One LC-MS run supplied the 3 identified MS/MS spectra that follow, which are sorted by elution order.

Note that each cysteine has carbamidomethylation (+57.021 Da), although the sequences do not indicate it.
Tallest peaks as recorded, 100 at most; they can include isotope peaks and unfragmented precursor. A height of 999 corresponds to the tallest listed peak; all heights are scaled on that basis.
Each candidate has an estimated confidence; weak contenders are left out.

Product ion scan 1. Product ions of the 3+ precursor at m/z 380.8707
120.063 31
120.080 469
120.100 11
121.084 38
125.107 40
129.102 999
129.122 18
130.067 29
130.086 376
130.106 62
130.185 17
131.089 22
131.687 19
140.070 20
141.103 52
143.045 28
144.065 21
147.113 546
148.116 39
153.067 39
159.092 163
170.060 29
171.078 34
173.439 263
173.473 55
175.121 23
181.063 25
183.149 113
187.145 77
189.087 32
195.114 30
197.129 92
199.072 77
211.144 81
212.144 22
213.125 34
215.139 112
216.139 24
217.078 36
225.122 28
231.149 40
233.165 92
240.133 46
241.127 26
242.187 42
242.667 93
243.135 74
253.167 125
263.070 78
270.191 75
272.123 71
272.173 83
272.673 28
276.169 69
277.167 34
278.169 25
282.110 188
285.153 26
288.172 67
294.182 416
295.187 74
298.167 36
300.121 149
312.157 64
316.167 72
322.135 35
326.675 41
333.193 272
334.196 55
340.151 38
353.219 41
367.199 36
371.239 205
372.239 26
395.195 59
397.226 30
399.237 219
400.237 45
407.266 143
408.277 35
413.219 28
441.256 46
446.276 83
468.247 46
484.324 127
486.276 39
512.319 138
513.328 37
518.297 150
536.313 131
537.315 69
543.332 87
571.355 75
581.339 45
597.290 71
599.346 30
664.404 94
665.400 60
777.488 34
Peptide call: M[Oxidation]DTLKELFK
Assignment confidence: very high
Not ruled out: none close
Molecular formula: C51H85N11O16S | Mass error: +0.5 ppm | Taxon: Fusobacterium nucleatum
Assignments:
129.102  y1-18
147.113  y1
120.080  Imm-F
294.182  y2
130.086  y1-17
518.297  y4-18
300.121  b3-64
407.266  y3
536.313  y4
664.404  y5
263.070  b2
199.072  b2-64
295.187  y2 isotope
276.169  y2-18
537.315  y4 isotope
148.116  y1 isotope
121.084  Imm-F isotope
777.488  y6
131.089  y1-17 isotope
Probable second peptide in the scan: LRELSPLWK [z=3] - b2 270.191, y2 333.193, b3 399.237, y3 446.276, b4 512.319, y4 543.332

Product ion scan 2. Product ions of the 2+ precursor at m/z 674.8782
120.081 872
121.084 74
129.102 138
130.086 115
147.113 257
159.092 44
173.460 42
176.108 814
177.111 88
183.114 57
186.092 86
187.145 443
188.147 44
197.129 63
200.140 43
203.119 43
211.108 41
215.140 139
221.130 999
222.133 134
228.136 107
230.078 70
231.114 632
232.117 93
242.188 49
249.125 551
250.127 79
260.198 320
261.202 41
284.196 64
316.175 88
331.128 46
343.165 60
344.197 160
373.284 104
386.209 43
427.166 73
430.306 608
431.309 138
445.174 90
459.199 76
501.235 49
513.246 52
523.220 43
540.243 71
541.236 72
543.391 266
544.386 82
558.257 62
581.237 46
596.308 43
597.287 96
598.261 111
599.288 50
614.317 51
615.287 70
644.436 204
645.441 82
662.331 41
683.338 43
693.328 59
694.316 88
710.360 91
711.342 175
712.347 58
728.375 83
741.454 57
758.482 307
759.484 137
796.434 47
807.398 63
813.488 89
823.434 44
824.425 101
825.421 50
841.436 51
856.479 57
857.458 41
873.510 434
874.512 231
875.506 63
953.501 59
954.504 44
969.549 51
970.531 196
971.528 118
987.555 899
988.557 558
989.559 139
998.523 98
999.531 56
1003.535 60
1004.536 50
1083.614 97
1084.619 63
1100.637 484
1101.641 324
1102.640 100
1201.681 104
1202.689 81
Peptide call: FTLNDNTLGLLK
Assignment confidence: very high
Not ruled out: none close
Molecular formula: C61H101N15O19 | Mass error: +1.5 ppm | Taxon: Fusobacterium nucleatum
Assignments:
221.130  a2
987.555  y9
120.081  Imm-F
231.114  b2-18
430.306  y4
988.557  y9 isotope
249.125  b2
1100.637  y10
187.145  int. TL-28
873.510  y8
1101.641  y10 isotope
260.198  y2
758.482  y7
543.391  y5
147.113  y1
874.512  y8 isotope
644.436  y6
970.531  y9-17
344.197  b3-18
215.140  int. TL
989.559  y9 2nd isotope
129.102  y1-18
431.309  y4 isotope
759.484  y7 isotope
222.133  a2 isotope
971.528  y9-17 isotope
130.086  y1-17
228.136  int. LN
1201.681  y11
373.284  y3
1102.640  y10 2nd isotope
1083.614  y10-17
232.117  b2-18 isotope
445.174  int. NDNT
645.441  y6 isotope
1202.689  y11 isotope
250.127  b2 isotope
121.084  Imm-F isotope
230.078  int. ND
1084.619  y10-17 isotope
197.129  int. TL-18
343.165  int. LND
741.454  y7-17
856.479  y8-17
969.549  y9-18
242.188  y2-18
331.128  int. DNT
188.147  int. TL-28 isotope
200.140  int. LN-28
261.202  y2 isotope

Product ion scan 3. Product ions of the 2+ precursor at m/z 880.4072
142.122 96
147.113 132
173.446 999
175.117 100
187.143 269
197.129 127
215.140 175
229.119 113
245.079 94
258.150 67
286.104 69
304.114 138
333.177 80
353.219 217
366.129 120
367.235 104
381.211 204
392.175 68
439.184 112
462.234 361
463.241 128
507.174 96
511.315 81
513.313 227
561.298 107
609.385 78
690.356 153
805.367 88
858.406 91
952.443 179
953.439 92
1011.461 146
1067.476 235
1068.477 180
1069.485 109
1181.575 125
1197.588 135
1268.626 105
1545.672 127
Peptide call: ITSDYLDFDEVWEK
Assignment confidence: very high
Not ruled out: none close
Molecular formula: C81H114N16O28 | Mass error: +0.6 ppm | Taxon: Fusobacterium nucleatum
Assignments:
462.234  y3
187.143  a2
1067.476  y8
1068.477  y8 isotope
952.443  y7
215.140  b2
690.356  y5
304.114  int. TSD
147.113  y1
463.241  y3 isotope
1545.672  y12
197.129  b2-18
366.129  int. SDY
1069.485  y8 2nd isotope
561.298  y4
507.174  int. DFDE
953.439  y7 isotope
805.367  y6
286.104  int. TSD-18
258.150  y2-18

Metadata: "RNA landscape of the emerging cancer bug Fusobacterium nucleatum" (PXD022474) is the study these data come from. Organism: Fusobacterium nucleatum subsp. nucleatum ATCC 23726. The sample: strain: ATCC 23726. The digesting enzyme was trypsin. Fragmentation was carried out by HCD, with Orbitrap Fusion as the instrument.